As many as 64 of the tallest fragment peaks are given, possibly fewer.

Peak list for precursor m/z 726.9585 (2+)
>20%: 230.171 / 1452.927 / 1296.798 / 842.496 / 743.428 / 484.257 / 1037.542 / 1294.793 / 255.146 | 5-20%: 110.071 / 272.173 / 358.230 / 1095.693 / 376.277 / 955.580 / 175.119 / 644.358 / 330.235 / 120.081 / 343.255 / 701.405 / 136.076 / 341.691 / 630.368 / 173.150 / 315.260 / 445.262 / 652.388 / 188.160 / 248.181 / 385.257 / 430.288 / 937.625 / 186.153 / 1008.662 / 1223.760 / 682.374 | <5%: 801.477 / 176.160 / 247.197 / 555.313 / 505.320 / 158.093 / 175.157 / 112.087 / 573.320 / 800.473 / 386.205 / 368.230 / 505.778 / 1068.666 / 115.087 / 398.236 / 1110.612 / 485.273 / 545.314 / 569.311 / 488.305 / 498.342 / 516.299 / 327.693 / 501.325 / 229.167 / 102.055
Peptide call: [+229.1629]-QSAGAVVIILPR
Estimated probability: 99%
Mods: a TMT 6/10/11-plex tag on the N-terminus | Elemental formula: C63[13C]4H118N17[15N]O17 | Mass error: -0.2 ppm | Backbone bonds with an ion: 11 of 11 | Source protein: BOS complex subunit NCLN (NCLN, Q969V3) | Neutral mass: 1451.902 Da | Order not fixed by the main ion series: none
Fragment annotation:
230.17 intact tag
842.50 b7
743.43 b6
255.15 y2-NH3
272.17 y2
358.23 b1
1095.69 y11
955.58 b8
175.12 y1
644.36 b5
330.24 a1
445.26 b2
385.26 y3
937.63 y9
1008.66 y10
555.31 b4-H2O
158.09 y1-NH3
112.09 imm(R-NH3)
573.32 b4
368.23 y3-NH3
1068.67 b9
488.31 a3
498.34 y4
516.30 b3

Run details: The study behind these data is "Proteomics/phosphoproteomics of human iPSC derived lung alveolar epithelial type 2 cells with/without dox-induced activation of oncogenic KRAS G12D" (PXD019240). Species of origin: Homo sapiens. The digestion used trypsin. The instrument was Q Exactive HF-X. The software merged each recognised isotope cluster into one peak at charge 1.